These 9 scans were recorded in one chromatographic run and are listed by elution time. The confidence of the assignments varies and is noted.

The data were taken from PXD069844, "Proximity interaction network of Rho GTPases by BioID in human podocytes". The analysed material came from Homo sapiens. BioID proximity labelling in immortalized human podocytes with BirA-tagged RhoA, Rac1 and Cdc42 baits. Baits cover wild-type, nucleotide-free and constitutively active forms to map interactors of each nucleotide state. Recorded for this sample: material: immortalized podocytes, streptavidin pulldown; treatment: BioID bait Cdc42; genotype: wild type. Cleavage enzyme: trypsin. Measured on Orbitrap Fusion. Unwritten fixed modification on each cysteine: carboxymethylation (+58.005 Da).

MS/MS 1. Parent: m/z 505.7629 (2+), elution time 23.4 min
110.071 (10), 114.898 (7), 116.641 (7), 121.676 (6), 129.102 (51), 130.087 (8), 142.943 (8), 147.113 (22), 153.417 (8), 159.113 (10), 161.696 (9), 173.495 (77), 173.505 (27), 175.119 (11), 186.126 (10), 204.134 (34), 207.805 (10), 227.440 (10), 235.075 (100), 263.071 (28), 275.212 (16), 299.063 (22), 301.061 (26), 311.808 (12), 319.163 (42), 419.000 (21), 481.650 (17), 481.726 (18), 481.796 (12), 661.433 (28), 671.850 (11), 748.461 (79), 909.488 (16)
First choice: TCSTTALKK (99%)
Protein: Heterochromatin protein 1-binding protein 3 (HP1BP3, Q5SSJ5)
Residues: 358-366
Species: Homo sapiens
Peaks accounted for:
110.071 10 ?
114.898 7 ?
116.641 7 ?
121.676 6 ?
129.102 51 y1-H2O
130.087 8 y1-NH3
142.943 8 ?
147.113 22 y1
153.417 8 ?
159.113 10 ?
161.696 9 ?
173.495 77 ?
173.505 27 ?
175.119 11 ?
186.126 10 ?
204.134 34 ?
207.805 10 ?
227.440 10 ?
235.075 100 a2
263.071 28 b2
275.212 16 y2
299.063 22 ?
301.061 26 ?
311.808 12 ?
319.163 42 ?
419.000 21 ?
481.650 17 ?
481.726 18 ?
481.796 12 ?
661.433 28 y6
671.850 11 ?
748.461 79 y7
909.488 16 y8

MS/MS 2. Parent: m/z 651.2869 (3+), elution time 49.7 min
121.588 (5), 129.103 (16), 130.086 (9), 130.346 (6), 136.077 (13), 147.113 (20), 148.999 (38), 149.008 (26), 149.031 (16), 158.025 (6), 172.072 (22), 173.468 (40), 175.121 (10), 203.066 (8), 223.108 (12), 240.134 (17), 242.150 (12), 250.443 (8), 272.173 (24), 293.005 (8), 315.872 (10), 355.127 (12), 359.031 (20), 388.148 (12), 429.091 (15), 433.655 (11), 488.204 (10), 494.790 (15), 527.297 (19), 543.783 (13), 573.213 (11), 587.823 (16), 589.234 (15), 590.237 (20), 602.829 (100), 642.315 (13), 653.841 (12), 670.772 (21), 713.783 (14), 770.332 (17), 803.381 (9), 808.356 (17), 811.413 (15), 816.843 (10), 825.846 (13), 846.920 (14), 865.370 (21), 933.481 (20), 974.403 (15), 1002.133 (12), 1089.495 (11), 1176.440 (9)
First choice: GNIQLSYSDGDDCGHGKK (90%)
Protein: Cation-independent mannose-6-phosphate receptor (IGF2R, P11717)
Residues: 560-577
Species: Homo sapiens
Peaks accounted for:
121.588 5 ?
129.103 16 y1-H2O
130.086 9 y1-NH3
130.346 6 ?
136.077 13 imm(Y)
147.113 20 y1
148.999 38 ?
149.008 26 ?
149.031 16 ?
158.025 6 ?
172.072 22 b2
173.468 40 ?
175.121 10 ?
203.066 8 ?
223.108 12 ?
240.134 17 ?
242.150 12 ?
250.443 8 ?
272.173 24 ?
293.005 8 ?
315.872 10 ?
355.127 12 ?
359.031 20 ?
388.148 12 ?
429.091 15 ?
433.655 11 ?
488.204 10 ?
494.790 15 ?
527.297 19 ?
543.783 13 ?
573.213 11 ?
587.823 16 ?
589.234 15 ?
590.237 20 ?
602.829 100 ?
642.315 13 ?
653.841 12 ?
670.772 21 ?
713.783 14 y13++
770.332 17 y14++
803.381 9 ?
808.356 17 ?
811.413 15 ?
816.843 10 ?
825.846 13 y15-NH3++
846.920 14 ?
865.370 21 ?
933.481 20 ?
974.403 15 y9
1002.133 12 ?
1089.495 11 ?
1176.440 9 ?

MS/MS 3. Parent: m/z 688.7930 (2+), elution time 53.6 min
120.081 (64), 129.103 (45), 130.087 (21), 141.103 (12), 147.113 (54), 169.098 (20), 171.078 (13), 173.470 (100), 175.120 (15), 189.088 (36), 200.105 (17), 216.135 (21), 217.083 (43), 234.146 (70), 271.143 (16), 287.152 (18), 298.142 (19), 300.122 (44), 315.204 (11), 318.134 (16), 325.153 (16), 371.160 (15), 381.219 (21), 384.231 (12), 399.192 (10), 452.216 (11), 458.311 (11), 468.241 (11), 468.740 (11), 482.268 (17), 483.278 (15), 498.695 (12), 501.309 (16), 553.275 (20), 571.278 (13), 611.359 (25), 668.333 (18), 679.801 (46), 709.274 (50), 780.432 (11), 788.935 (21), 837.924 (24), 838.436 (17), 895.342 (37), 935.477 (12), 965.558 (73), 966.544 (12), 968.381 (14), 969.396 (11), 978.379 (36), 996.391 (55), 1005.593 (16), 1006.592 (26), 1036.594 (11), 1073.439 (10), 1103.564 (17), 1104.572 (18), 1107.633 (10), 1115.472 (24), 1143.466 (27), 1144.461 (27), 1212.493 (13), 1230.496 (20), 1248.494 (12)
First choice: FRCEDGETFSK (99%)
Protein: CCN family member 1 (CCN1, O00622)
Residues: 335-345
Species: Homo sapiens
Peaks accounted for:
120.081 64 imm(F)
129.103 45 y1-H2O
130.087 21 y1-NH3
141.103 12 ?
147.113 54 y1
169.098 20 ?
171.078 13 ?
173.470 100 ?
175.120 15 ?
189.088 36 ?
200.105 17 ?
216.135 21 y2-H2O
217.083 43 ?
234.146 70 y2
271.143 16 ?
287.152 18 b2-NH3
298.142 19 ?
300.122 44 ?
315.204 11 ?
318.134 16 ?
325.153 16 ?
371.160 15 ?
381.219 21 y3
384.231 12 ?
399.192 10 ?
452.216 11 ?
458.311 11 ?
468.241 11 ?
468.740 11 ?
482.268 17 y4
483.278 15 ?
498.695 12 b8++
501.309 16 ?
553.275 20 ?
571.278 13 ?
611.359 25 ?
668.333 18 y6
679.801 46 precursor-H2O++
709.274 50 b5
780.432 11 ?
788.935 21 ?
837.924 24 ?
838.436 17 ?
895.342 37 b7
935.477 12 ?
965.558 73 ?
966.544 12 ?
968.381 14 ?
969.396 11 ?
978.379 36 b8-H2O
996.391 55 b8
1005.593 16 ?
1006.592 26 ?
1036.594 11 ?
1073.439 10 y9
1103.564 17 ?
1104.572 18 ?
1107.633 10 ?
1115.472 24 ?
1143.466 27 b9
1144.461 27 b9 M+1
1212.493 13 y10-NH3
1230.496 20 b10
1248.494 12 ?
Probable second peptide in the scan: AQAAAPASVPAQAPK/2 at m/z 689.38, with b2 200.105, b3 271.143, y6 611.359, y10 965.558, y11 1036.594, y12 1107.633

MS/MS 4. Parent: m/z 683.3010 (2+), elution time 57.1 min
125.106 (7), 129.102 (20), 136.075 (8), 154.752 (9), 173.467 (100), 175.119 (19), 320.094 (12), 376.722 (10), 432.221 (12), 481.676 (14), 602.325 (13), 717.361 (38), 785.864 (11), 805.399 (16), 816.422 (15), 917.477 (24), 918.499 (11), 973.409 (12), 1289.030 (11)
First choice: TGCETVDAVQER (99%)
Protein: SUN domain-containing protein 1 (SUN1, O94901)
Residues: 497-508
Species: Homo sapiens
Peaks accounted for:
125.106 7 ?
129.102 20 ?
136.075 8 ?
154.752 9 ?
173.467 100 ?
175.119 19 y1
320.094 12 b3
376.722 10 ?
432.221 12 y3
481.676 14 ?
602.325 13 y5
717.361 38 y6
785.864 11 ?
805.399 16 ?
816.422 15 y7
917.477 24 y8
918.499 11 ?
973.409 12 ?
1289.030 11 ?

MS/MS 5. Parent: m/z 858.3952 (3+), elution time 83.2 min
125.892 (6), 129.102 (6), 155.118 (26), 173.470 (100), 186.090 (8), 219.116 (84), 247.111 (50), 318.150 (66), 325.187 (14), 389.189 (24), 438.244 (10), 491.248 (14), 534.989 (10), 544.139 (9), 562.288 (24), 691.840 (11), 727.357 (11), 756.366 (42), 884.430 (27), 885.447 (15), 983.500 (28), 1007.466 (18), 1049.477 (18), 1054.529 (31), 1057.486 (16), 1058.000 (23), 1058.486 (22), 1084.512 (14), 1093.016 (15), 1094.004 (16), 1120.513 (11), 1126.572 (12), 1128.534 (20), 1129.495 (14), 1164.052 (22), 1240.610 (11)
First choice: M[+15.9949]VAAATNNLCEAANAAVQGHASQEK (90%)
Protein: Talin-1 (TLN1, Q9Y490)
Residues: 2399-2423
Species: Homo sapiens
Peaks accounted for:
125.892 6 ?
129.102 6 y1-H2O
155.118 26 ?
173.470 100 ?
186.090 8 internal-AN
219.116 84 a2
247.111 50 b2
318.150 66 b3
325.187 14 b4-CH4SO
389.189 24 b4
438.244 10 ?
491.248 14 y4
534.989 10 ?
544.139 9 ?
562.288 24 y5
691.840 11 ?
727.357 11 ?
756.366 42 y7
884.430 27 y8
885.447 15 ?
983.500 28 y9
1007.466 18 ?
1049.477 18 ?
1054.529 31 y10
1057.486 16 y20++
1058.000 23 ?
1058.486 22 ?
1084.512 14 y21-NH3++
1093.016 15 y21++
1094.004 16 ?
1120.513 11 ?
1126.572 12 ?
1128.534 20 y22++
1129.495 14 ?
1164.052 22 y23++
1240.610 11 ?

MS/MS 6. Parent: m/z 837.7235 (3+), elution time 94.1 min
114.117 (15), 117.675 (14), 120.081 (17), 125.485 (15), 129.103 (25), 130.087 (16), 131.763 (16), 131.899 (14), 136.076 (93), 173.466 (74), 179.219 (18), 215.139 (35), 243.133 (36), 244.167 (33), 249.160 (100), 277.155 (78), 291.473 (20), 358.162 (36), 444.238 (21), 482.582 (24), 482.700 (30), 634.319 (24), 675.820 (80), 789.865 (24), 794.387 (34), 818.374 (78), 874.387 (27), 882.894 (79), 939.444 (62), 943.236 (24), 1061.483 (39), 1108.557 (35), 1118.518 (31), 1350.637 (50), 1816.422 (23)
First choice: LYLDELEGGGNPGASCKDTSGEIK (90%)
Protein: Golgi-associated PDZ and coiled-coil motif-containing protein (GOPC, Q9HD26)
Residues: 393-416
Species: Homo sapiens
Peaks accounted for:
114.117 15 ?
117.675 14 ?
120.081 17 ?
125.485 15 ?
129.103 25 y1-H2O
130.087 16 y1-NH3
131.763 16 ?
131.899 14 ?
136.076 93 imm(Y)
173.466 74 ?
179.219 18 ?
215.139 35 ?
243.133 36 ?
244.167 33 ?
249.160 100 a2
277.155 78 b2
291.473 20 ?
358.162 36 internal-LDE
444.238 21 ?
482.582 24 ?
482.700 30 ?
634.319 24 b5
675.820 80 y13++
789.865 24 y16++
794.387 34 ?
818.374 78 y17++
874.387 27 y18-NH3++
882.894 79 y18++
939.444 62 y19++
943.236 24 ?
1061.483 39 y21++
1108.557 35 ?
1118.518 31 ?
1350.637 50 y13
1816.422 23 ?

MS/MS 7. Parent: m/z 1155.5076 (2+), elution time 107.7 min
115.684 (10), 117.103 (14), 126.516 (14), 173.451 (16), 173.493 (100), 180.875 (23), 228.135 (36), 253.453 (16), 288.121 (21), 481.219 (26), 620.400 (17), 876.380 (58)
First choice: VQTDAFVSNELDDPDDLQCK (60%)
Peaks accounted for:
115.684 10 ?
117.103 14 ?
126.516 14 ?
173.451 16 ?
173.493 100 ?
180.875 23 ?
228.135 36 b2
253.453 16 ?
288.121 21 internal-TDA
481.219 26 ?
620.400 17 ?
876.380 58 y7

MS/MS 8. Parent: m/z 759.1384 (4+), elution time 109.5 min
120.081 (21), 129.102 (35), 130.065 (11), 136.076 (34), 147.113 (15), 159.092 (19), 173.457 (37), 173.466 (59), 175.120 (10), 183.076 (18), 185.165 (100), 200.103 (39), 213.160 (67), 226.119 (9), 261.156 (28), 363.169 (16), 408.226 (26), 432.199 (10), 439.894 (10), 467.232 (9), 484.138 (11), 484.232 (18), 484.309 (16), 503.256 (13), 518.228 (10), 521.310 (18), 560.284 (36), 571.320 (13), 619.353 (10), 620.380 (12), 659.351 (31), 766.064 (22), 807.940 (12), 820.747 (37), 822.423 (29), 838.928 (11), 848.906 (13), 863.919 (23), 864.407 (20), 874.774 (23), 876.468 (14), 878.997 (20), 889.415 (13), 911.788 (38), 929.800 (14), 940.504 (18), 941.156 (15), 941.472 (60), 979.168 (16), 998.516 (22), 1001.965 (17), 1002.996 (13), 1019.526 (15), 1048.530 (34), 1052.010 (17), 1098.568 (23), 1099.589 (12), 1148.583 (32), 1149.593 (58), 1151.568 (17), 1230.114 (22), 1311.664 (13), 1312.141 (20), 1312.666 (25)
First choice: VLAQYYTVTDEHHRSEEELLVIFNK (90%)
Protein: Cell growth-regulating nucleolar protein (LYAR, Q9NX58)
Residues: 336-360
Species: Homo sapiens
Peaks accounted for:
120.081 21 imm(F)
129.102 35 y1-H2O
130.065 11 ?
136.076 34 imm(Y)
147.113 15 y1
159.092 19 ?
173.457 37 ?
173.466 59 ?
175.120 10 ?
183.076 18 ?
185.165 100 a2
200.103 39 ?
213.160 67 b2
226.119 9 ?
261.156 28 y2
363.169 16 internal-AQY
408.226 26 y3
432.199 10 ?
439.894 10 ?
467.232 9 ?
484.138 11 ?
484.232 18 ?
484.309 16 ?
503.256 13 ?
518.228 10 ?
521.310 18 y4
560.284 36 ?
571.320 13 ?
619.353 10 ?
620.380 12 y5
659.351 31 ?
766.064 22 y19+++
807.940 12 ?
820.747 37 ?
822.423 29 ?
838.928 11 ?
848.906 13 b14-NH3++
863.919 23 ?
864.407 20 ?
874.774 23 y21+++
876.468 14 ?
878.997 20 ?
889.415 13 ?
911.788 38 ?
929.800 14 ?
940.504 18 y15++
941.156 15 ?
941.472 60 ?
979.168 16 ?
998.516 22 ?
1001.965 17 ?
1002.996 13 ?
1019.526 15 ?
1048.530 34 y17++
1052.010 17 ?
1098.568 23 ?
1099.589 12 ?
1148.583 32 y19++
1149.593 58 ?
1151.568 17 ?
1230.114 22 y20++
1311.664 13 y21++
1312.141 20 ?
1312.666 25 ?

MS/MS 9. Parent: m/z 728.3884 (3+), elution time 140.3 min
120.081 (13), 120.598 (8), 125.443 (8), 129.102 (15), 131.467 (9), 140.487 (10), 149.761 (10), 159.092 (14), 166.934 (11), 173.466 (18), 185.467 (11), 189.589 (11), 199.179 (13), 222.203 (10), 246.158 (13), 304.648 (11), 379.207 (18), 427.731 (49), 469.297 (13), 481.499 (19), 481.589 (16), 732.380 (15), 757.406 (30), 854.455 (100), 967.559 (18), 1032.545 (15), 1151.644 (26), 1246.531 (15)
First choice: TALLNYENLPSLPPVWEAR (60%)
Peaks accounted for:
120.081 13 ?
120.598 8 ?
125.443 8 ?
129.102 15 ?
131.467 9 ?
140.487 10 ?
149.761 10 ?
159.092 14 imm(W)
166.934 11 ?
173.466 18 ?
185.467 11 ?
189.589 11 ?
199.179 13 ?
222.203 10 ?
246.158 13 y2
304.648 11 ?
379.207 18 y6++
427.731 49 y7++
469.297 13 ?
481.499 19 ?
481.589 16 ?
732.380 15 ?
757.406 30 y6
854.455 100 y7
967.559 18 y8
1032.545 15 b9
1151.644 26 y10
1246.531 15 ?